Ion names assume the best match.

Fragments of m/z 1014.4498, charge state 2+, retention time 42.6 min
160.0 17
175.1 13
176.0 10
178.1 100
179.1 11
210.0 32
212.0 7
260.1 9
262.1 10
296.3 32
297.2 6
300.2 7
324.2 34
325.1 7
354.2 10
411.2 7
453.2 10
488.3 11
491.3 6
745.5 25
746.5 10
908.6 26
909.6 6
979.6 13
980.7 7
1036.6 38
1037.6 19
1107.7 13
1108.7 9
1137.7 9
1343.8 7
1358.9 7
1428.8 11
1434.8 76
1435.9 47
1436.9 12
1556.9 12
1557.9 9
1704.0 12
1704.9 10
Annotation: 175.1 y1; 262.1 y2; 296.3 a2; 324.2 b2; 453.2 b3-H2O; 491.3 y5; 1137.7 y12; 1428.8 y15; 1556.9 y16; 1557.9 y16 isotope; 1704.0 y17; 1704.9 y17 isotope
Leading candidate: HWFQAGYSTSGANEAGTSR as its M+1 isotope
Conf.: 55%
Alternative assignments: HWFQ(deam)AGYSTSGANEAGTSR, 5%; something unlisted, 40%
Neutral mass: 2026.885 Da (M+1 peak)

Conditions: Protease for the digest: trypsin. Fragmentation was carried out by HCD. Expect fragment mass errors of up to 0.5 m/z.